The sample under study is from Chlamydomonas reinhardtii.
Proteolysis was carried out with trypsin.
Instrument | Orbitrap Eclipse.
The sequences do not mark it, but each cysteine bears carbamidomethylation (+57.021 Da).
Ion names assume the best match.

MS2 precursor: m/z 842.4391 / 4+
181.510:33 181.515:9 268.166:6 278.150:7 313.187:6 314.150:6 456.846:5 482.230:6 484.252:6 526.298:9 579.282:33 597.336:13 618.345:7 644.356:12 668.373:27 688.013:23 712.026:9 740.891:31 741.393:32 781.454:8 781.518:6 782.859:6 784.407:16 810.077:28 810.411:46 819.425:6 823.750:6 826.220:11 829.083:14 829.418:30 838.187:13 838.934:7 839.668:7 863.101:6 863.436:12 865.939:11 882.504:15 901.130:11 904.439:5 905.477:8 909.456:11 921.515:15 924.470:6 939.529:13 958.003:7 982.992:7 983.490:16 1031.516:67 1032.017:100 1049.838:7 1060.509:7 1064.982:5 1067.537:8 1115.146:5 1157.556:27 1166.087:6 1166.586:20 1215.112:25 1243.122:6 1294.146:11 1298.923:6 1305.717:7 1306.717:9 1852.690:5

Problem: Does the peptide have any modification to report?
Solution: Modifications to report: none.

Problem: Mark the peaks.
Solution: {"482.230": "y8++", "1060.509": "y9+", "1157.556": "y10+", "579.282": "y10++", "740.891": "y13++", "784.407": "y14++", "865.939": "y15++", "909.456": "y16++", "982.992": "y17++", "1031.516": "y18++", "688.013": "y18+++", "1166.087": "y21++", "810.077": "y22+++", "1243.122": "y23++", "829.083": "y23+++", "313.187": "b4+", "526.298": "b7+", "597.336": "b8+", "668.373": "b9+", "781.454": "b10+", "882.504": "b11+", "939.529": "b12+", "1305.717": "b16+", "921.515": "b12-H2O+", "838.187": "p-NH3++++", "741.393": "y13++ 13C", "810.411": "y22+++ 13C", "829.418": "y23+++ 13C", "983.490": "y17++ 13C", "1032.017": "y18++ 13C", "1306.717": "b16+ 13C"}

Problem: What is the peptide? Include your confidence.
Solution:
1. IGAAAAAAALTGPPTAPFSYSPLLPPHHQNGQSR [99%]

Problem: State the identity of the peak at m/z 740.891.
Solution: m/z 740.891 is identified as y13++, representing the last 13 residues (PLLPPHHQNGQSR), charge 2+.

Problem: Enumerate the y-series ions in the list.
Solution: y8, y9, y10, y13, y14, y15, y16, y17, y18, y21, y22 and y23.

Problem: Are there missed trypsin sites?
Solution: Zero missed sites.

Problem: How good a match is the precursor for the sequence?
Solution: That is an error of +0.1 ppm, since the calculated m/z is 842.4390.